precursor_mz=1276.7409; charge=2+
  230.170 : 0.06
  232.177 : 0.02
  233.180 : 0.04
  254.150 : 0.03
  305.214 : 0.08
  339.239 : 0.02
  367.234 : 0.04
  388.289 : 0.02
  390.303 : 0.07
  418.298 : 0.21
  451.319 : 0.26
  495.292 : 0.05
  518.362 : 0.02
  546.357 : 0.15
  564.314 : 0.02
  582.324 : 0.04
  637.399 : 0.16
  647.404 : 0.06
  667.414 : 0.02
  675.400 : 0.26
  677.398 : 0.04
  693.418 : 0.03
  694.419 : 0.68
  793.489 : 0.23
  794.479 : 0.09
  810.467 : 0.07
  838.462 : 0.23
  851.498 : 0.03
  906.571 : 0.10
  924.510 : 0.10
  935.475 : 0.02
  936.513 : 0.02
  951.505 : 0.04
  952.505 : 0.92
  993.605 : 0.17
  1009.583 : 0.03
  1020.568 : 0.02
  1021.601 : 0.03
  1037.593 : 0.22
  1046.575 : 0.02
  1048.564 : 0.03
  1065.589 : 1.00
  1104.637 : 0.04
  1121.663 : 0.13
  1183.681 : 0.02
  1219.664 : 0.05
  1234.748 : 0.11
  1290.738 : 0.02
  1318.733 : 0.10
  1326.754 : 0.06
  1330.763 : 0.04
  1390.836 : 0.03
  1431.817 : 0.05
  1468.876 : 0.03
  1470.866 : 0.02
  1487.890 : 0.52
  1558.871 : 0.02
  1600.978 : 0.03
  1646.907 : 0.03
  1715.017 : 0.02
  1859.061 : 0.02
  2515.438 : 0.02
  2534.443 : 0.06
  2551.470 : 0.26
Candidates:
* (+304.21)-LQEYNIPGVIQSLVGWK(+304.21) (99%)
Calculated monoisotopic mass: 2551.4659 Da | Precursor error: +0.5 ppm | Intensity explained: 86% | Taxon: Rattus norvegicus | Precursor neutral mass: 2551.467 Da | Residues whose order the peaks leave open: none
Identified fragments:
254.150	int(PGV)
305.214	cleaved tag
367.234	int(IPGV)
390.303	a1
418.298	b1
451.319	y1
495.292	int(PGVIQ)
518.362	a2
546.357	b2
582.324	int(PGVIQS)
637.399	y2
647.404	a3
667.414	y9^2+
675.400	b3
677.398	y3-NH3
694.419	y3
793.489	y4
810.467	a4
838.462	b4
906.571	y5
924.510	a5
935.475	b5-NH3
952.505	b5
993.605	y6
1037.593	a6
1048.564	b6-NH3
1065.589	b6
1104.637	y7-NH3
1121.663	y7
1219.664	b8
1234.748	y8
1290.738	a9
1318.733	b9
1390.836	y10
1431.817	b10
1470.866	y11-NH3
1487.890	y11
1600.978	y12
1646.907	b12
1715.017	y13
1859.061	b14

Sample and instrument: The sample was prepared from Rattus norvegicus. Cleavage enzyme: trypsin. Data were collected on Q Exactive HF.